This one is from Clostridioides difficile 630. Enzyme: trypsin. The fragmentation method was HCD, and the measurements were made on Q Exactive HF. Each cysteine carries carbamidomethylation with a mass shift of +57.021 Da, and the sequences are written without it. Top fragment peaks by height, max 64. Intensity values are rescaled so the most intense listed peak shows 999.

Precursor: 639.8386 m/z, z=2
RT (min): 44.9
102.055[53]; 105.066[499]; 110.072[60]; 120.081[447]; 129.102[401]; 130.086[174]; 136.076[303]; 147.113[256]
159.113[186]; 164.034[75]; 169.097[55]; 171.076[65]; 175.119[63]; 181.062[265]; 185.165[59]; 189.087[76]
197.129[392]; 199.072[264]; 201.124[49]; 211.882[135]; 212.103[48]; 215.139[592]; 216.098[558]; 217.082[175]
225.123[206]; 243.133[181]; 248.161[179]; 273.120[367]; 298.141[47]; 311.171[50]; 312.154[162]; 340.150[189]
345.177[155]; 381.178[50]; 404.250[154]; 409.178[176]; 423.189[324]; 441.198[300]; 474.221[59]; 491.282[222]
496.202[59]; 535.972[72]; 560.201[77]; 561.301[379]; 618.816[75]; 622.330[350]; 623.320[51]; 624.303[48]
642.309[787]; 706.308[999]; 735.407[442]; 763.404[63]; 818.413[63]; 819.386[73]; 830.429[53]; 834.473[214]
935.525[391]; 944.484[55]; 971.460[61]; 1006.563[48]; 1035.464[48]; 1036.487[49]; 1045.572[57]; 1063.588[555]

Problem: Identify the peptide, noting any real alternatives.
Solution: {"SQGATVIMSGVTK": "99%"}

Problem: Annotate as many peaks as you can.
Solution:
- y1-H2O, 129.10
- y1-NH3, 130.09
- y1, 147.11
- b2-NH3, 199.07
- b2, 216.10
- y2, 248.16
- b3, 273.12
- int. SGVT, 345.18
- y4, 404.25
- y5, 491.28
- y6, 622.33
- y7, 735.41
- y8, 834.47
- y9, 935.53
- y10, 1006.56
- y11-H2O, 1045.57
- y11, 1063.59